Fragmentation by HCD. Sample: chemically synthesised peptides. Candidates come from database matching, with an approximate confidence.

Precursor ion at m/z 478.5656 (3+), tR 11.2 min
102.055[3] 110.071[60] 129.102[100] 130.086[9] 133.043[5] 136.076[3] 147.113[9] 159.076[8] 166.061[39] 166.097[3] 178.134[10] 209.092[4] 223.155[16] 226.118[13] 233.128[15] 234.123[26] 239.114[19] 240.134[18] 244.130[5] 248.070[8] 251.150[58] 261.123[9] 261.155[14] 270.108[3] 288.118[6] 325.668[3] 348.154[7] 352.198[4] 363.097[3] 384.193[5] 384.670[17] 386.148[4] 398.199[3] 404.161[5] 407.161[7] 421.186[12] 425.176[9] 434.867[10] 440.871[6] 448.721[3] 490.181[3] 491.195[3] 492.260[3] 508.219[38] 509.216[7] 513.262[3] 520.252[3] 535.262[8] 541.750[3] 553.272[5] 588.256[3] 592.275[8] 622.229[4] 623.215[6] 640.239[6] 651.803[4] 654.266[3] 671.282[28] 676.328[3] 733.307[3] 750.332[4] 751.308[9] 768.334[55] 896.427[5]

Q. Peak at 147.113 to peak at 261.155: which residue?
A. The distance between the peaks is 114.042, which fits the residue mass of asparagine (N), 114.043.

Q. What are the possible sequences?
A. IHTGEKPYSC[Carbamidomethyl]NK
Confidence: near certain, 99%

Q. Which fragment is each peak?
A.
immonium E: 102.06
immonium H: 110.07
y1-H2O: 129.10
y1-NH3: 130.09
immonium C(cam): 133.04
immonium Y: 136.08
y1: 147.11
internal-TG: 159.08
a2: 223.16
internal-PY-CO: 233.13
internal-HT: 239.11
y2-NH3: 244.13
internal-SC[Carbamidomethyl]: 248.07
b2: 251.15
internal-PY: 261.12
y2: 261.16
internal-TGE-H2O: 270.11
internal-TGE: 288.12
internal-PYS: 348.15
b3: 352.20
y6^2: 384.67
y3-NH3: 404.16
y3: 421.19
internal-HTGE: 425.18
y11^3: 440.87
y7^2: 448.72
y4-NH3: 491.20
y4: 508.22
b5-H2O: 520.25
y9^2: 541.75
y10^2: 592.28
internal-PYSC[Carbamidomethyl]N: 622.23
y11-H2O^2: 651.80
y5: 671.28
y6-NH3: 751.31
y6: 768.33
y7: 896.43